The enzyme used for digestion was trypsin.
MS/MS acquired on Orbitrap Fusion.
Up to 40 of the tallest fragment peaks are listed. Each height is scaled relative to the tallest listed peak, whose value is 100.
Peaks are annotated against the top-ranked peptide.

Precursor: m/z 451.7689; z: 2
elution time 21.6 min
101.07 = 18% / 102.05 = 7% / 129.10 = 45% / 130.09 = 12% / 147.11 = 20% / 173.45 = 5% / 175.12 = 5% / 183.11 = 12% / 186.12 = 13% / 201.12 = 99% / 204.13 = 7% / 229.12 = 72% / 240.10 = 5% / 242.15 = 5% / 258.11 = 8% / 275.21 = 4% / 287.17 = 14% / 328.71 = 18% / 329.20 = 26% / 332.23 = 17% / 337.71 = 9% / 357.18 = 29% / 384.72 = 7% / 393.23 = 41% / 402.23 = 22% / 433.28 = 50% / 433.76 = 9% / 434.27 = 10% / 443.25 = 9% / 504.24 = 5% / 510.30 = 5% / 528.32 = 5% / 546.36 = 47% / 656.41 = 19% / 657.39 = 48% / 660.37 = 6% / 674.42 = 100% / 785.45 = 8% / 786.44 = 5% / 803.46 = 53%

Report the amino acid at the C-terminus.
The residue is lysine (K).

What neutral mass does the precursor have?
901.523 Da, which is the difference m/z − 1.00728 multiplied by 2.

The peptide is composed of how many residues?
8 amino acid residues.

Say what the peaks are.
674.42	y6
201.12	a2
229.12	b2
803.46	y7
433.28	y4
657.39	y6-NH3
546.36	y5
129.10	y1-H2O
393.23	y7-H2O²⁺
357.18	b3
329.20	y6-NH3²⁺
402.23	y7²⁺
147.11	y1
656.41	y6-H2O
101.07	imm. Q
328.71	y6-H2O²⁺
332.23	y3
287.17	internal TGK
186.12	internal GK
130.09	y1-NH3
337.71	y6²⁺
443.25	p-NH3²⁺
785.45	y7-H2O
258.11	internal EQ
102.05	imm. E
240.10	internal EQ-H2O
786.44	y7-NH3
242.15	internal QI
275.21	y2

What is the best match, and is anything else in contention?
VEQITGKK 0.99